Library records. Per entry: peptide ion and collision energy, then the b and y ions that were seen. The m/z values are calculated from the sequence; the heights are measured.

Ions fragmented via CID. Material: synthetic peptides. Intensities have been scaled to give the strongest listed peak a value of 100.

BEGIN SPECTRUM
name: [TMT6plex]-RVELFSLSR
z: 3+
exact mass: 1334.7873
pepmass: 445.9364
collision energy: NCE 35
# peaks
Mz 131.5791 Int 2 (y2++)
Mz 175.1190 Int 25 (y1)
Mz 193.6393 Int 13 (b1++)
Mz 231.6372 Int 1 (y4++)
Mz 243.1735 Int 7 (b2++)
Mz 262.1510 Int 12 (y2)
Mz 305.1714 Int 5 (y5++)
Mz 307.6948 Int 100 (b3++)
Mz 361.7134 Int 18 (y6++)
Mz 364.2368 Int 15 (b4++)
Mz 375.2350 Int 22 (y3)
Mz 386.2713 Int 3 (b1)
Mz 426.2347 Int 6 (y7++)
Mz 437.7710 Int 26 (b5++)
Mz 462.2671 Int 75 (y4)
Mz 475.7689 Int 1 (y8++)
Mz 481.2870 Int 57 (b6++)
Mz 485.3397 Int 1 (b2)
Mz 537.8291 Int 72 (b7++)
Mz 581.3451 Int 71 (b8++)
Mz 609.3355 Int 59 (y5)
Mz 614.3823 Int 2 (b3)
Mz 722.4196 Int 38 (y6)
Mz 727.4664 Int 3 (b4)
Mz 851.4622 Int 2 (y7)
Mz 874.5348 Int 1 (b5)
Mz 950.5306 Int 2 (y8)
Mz 961.5668 Int 6 (b6)
END SPECTRUM

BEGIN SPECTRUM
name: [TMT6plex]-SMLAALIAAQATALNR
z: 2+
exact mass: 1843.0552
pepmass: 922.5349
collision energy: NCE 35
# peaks
Mz 289.1619 Int 4 (y2)
Mz 317.2022 Int 12 (b1)
Mz 402.2459 Int 5 (y3)
Mz 448.2427 Int 31 (b2)
Mz 473.2831 Int 9 (y4)
Mz 561.3268 Int 46 (b3)
Mz 574.3307 Int 10 (y5)
Mz 632.3639 Int 58 (b4)
Mz 645.3679 Int 15 (y6)
Mz 703.4010 Int 84 (b5)
Mz 773.4265 Int 18 (y7)
Mz 816.4851 Int 100 (b6)
Mz 844.4636 Int 43 (y8)
Mz 915.5007 Int 43 (y9)
Mz 929.5692 Int 36 (b7)
Mz 1000.6063 Int 39 (b8)
Mz 1028.5847 Int 69 (y10)
Mz 1071.6433 Int 17 (b9)
Mz 1141.6688 Int 48 (y11)
Mz 1199.7019 Int 10 (b10)
Mz 1212.7059 Int 53 (y12)
Mz 1270.7390 Int 8 (b11)
Mz 1283.7430 Int 53 (y13)
Mz 1371.7867 Int 7 (b12)
Mz 1396.8270 Int 22 (y14)
Mz 1442.8239 Int 1 (b13)
Mz 1527.8676 Int 13 (y15)
Mz 1555.9080 Int 4 (b14)
Mz 1669.9508 Int 5 (b15)
END SPECTRUM

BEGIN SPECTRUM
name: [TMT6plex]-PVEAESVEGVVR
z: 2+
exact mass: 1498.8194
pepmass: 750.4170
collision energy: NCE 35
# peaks
Mz 274.1874 Int 3 (y2)
Mz 327.2230 Int 1 (b1)
Mz 329.6978 Int 3 (y6++)
Mz 373.2558 Int 3 (y3)
Mz 426.2914 Int 43 (b2)
Mz 430.2773 Int 92 (y4)
Mz 473.2536 Int 17 (y9++)
Mz 537.7749 Int 8 (y10++)
Mz 555.3340 Int 80 (b3)
Mz 559.3198 Int 21 (y5)
Mz 587.3091 Int 3 (y11++)
Mz 626.3711 Int 28 (b4)
Mz 658.3882 Int 17 (y6)
Mz 745.4203 Int 28 (y7)
Mz 755.4137 Int 18 (b5)
Mz 842.4457 Int 24 (b6)
Mz 874.4629 Int 24 (y8)
Mz 941.5141 Int 62 (b7)
Mz 945.5000 Int 88 (y9)
Mz 1070.5568 Int 100 (b8)
Mz 1074.5426 Int 50 (y10)
Mz 1127.5781 Int 22 (b9)
Mz 1173.6110 Int 24 (y11)
Mz 1226.6466 Int 29 (b10)
Mz 1325.7150 Int 49 (b11)
END SPECTRUM

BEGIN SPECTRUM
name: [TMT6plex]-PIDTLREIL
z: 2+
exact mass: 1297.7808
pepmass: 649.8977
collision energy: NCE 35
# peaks
Mz 440.3070 Int 7 (b2)
Mz 463.2870 Int 21 (b6++)
Mz 527.8083 Int 43 (b7++)
Mz 530.3297 Int 3 (y4)
Mz 555.3340 Int 100 (b3)
Mz 584.3504 Int 42 (b8++)
Mz 643.4138 Int 3 (y5)
Mz 656.3817 Int 6 (b4)
Mz 744.4614 Int 96 (y6)
Mz 769.4657 Int 9 (b5)
Mz 859.4883 Int 9 (y7)
Mz 972.5724 Int 4 (y8)
Mz 1054.6094 Int 2 (b7)
END SPECTRUM

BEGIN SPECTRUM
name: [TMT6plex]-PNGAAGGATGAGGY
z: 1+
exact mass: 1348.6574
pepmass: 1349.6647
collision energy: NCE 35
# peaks
Mz 441.2659 Int 15 (b2)
Mz 498.2874 Int 22 (b3)
Mz 525.2303 Int 3 (y6)
Mz 569.3245 Int 58 (b4)
Mz 596.2675 Int 2 (y7)
Mz 640.3616 Int 62 (b5)
Mz 653.2889 Int 2 (y8)
Mz 697.3831 Int 40 (b6)
Mz 710.3104 Int 3 (y9)
Mz 754.4045 Int 65 (b7)
Mz 781.3475 Int 3 (y10)
Mz 825.4417 Int 78 (b8)
Mz 909.4061 Int 8 (y12)
Mz 926.4893 Int 60 (b9)
Mz 983.5108 Int 70 (b10)
Mz 1054.5479 Int 100 (b11)
Mz 1111.5693 Int 53 (b12)
Mz 1168.5908 Int 54 (b13)
END SPECTRUM

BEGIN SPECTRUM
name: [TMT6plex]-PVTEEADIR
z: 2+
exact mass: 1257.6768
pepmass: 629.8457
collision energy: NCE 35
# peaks
Mz 288.2030 Int 64 (y2)
Mz 426.2914 Int 3 (b2)
Mz 474.2671 Int 3 (y4)
Mz 527.3391 Int 2 (b3)
Mz 603.3097 Int 10 (y5)
Mz 656.3817 Int 5 (b4)
Mz 785.4243 Int 7 (b5)
Mz 833.4000 Int 2 (y7)
Mz 856.4614 Int 2 (b6)
Mz 971.4883 Int 100 (b7)
Mz 1084.5724 Int 2 (b8)
END SPECTRUM

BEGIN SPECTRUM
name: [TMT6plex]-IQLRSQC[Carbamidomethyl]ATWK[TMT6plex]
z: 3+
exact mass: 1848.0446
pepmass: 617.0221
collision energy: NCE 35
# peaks
Mz 343.2543 Int 25 (b1)
Mz 370.7527 Int 17 (b4++)
Mz 376.2757 Int 71 (y1)
Mz 414.2687 Int 8 (b5++)
Mz 471.3128 Int 33 (b2)
Mz 478.2979 Int 12 (b6++)
Mz 558.3133 Int 29 (b7++)
Mz 562.3550 Int 79 (y2)
Mz 584.3969 Int 25 (b3)
Mz 593.8318 Int 25 (b8++)
Mz 633.3347 Int 8 (y8++)
Mz 644.3557 Int 29 (b9++)
Mz 663.4027 Int 67 (y3)
Mz 689.8768 Int 25 (y9++)
Mz 734.4398 Int 42 (y4)
Mz 737.3953 Int 21 (b10++)
Mz 740.4980 Int 4 (b4)
Mz 753.9061 Int 100 (y10++)
Mz 894.4705 Int 21 (y5)
Mz 955.5886 Int 4 (b6)
Mz 1022.5291 Int 8 (y6)
Mz 1109.5610 Int 12 (y7)
Mz 1287.7041 Int 4 (b9)
END SPECTRUM

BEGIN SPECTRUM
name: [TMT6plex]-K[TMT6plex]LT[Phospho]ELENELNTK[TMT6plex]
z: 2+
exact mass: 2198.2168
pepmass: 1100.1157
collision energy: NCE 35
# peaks
Mz 376.2757 Int 17 (y1)
Mz 477.3234 Int 16 (y2)
Mz 587.4281 Int 38 (b1)
Mz 591.3663 Int 15 (y3)
Mz 595.3349 Int 1 (y8++)
Mz 626.8514 Int 4 (b6++)
Mz 683.8728 Int 2 (b7++)
Mz 700.5121 Int 22 (b2)
Mz 704.4504 Int 32 (y4)
Mz 748.3941 Int 4 (b8++)
Mz 804.9362 Int 1 (b9++)
Mz 833.4930 Int 16 (y5)
Mz 861.9576 Int 3 (b10++)
Mz 881.5262 Int 1 (b3)
Mz 912.4814 Int 75 (b11++)
Mz 947.5359 Int 49 (y6)
Mz 1010.5688 Int 15 (b4)
Mz 1076.5785 Int 25 (y7)
Mz 1123.6528 Int 11 (b5)
Mz 1189.6626 Int 40 (y8)
Mz 1252.6954 Int 24 (b6)
Mz 1318.7052 Int 100 (y9)
Mz 1366.7384 Int 5 (b7)
Mz 1495.7810 Int 16 (b8)
Mz 1499.7192 Int 8 (y10)
Mz 1608.8650 Int 8 (b9)
Mz 1612.8032 Int 7 (y11)
Mz 1722.9080 Int 5 (b10)
Mz 1823.9556 Int 1 (b11)
END SPECTRUM

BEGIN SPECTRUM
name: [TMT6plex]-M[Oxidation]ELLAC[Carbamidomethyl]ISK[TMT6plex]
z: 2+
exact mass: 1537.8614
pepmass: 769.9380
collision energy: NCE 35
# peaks
Mz 376.2757 Int 29 (y1)
Mz 377.2056 Int 13 (b1)
Mz 463.3078 Int 61 (y2)
Mz 506.2482 Int 26 (b2)
Mz 576.3918 Int 26 (y3)
Mz 619.3323 Int 28 (b3)
Mz 732.4163 Int 39 (b4)
Mz 736.4225 Int 61 (y4)
Mz 803.4534 Int 28 (b5)
Mz 807.4596 Int 100 (y5)
Mz 920.5436 Int 62 (y6)
Mz 963.4841 Int 14 (b6)
Mz 1033.6277 Int 53 (y7)
Mz 1076.5681 Int 18 (b7)
Mz 1162.6703 Int 30 (y8)
Mz 1163.6002 Int 23 (b8)
END SPECTRUM

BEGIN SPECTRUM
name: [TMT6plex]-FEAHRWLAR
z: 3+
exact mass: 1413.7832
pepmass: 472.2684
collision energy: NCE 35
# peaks
Mz 175.1190 Int 17 (y1)
Mz 246.1561 Int 3 (y2)
Mz 273.1634 Int 2 (y4++)
Mz 351.2139 Int 6 (y5++)
Mz 357.6923 Int 9 (b4++)
Mz 359.2401 Int 8 (y3)
Mz 377.2386 Int 8 (b1)
Mz 419.7434 Int 8 (y6++)
Mz 435.7428 Int 19 (b5++)
Mz 455.2619 Int 100 (y7++)
Mz 506.2812 Int 48 (b2)
Mz 519.7832 Int 9 (y8++)
Mz 528.7825 Int 16 (b6++)
Mz 545.3195 Int 31 (y4)
Mz 577.3184 Int 28 (b3)
Mz 585.3245 Int 32 (b7++)
Mz 620.8431 Int 77 (b8++)
Mz 701.4205 Int 1 (y5)
Mz 714.3773 Int 6 (b4)
END SPECTRUM

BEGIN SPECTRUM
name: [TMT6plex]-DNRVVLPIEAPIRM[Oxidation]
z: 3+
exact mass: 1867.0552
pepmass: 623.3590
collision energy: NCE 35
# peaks
Mz 308.1742 Int 25 (b3++)
Mz 345.1971 Int 75 (b1)
Mz 407.2426 Int 38 (b5++)
Mz 463.7847 Int 88 (b6++)
Mz 512.3110 Int 25 (b7++)
Mz 532.2912 Int 12 (y4)
Mz 568.8531 Int 88 (b8++)
Mz 633.3744 Int 100 (b9++)
Mz 668.8929 Int 50 (b10++)
Mz 717.4193 Int 12 (b11++)
Mz 732.3709 Int 25 (y6)
Mz 762.4399 Int 100 (y13++)
Mz 773.9614 Int 25 (b12++)
Mz 845.4550 Int 12 (y7)
Mz 926.5621 Int 25 (b6)
Mz 942.5077 Int 25 (y8)
END SPECTRUM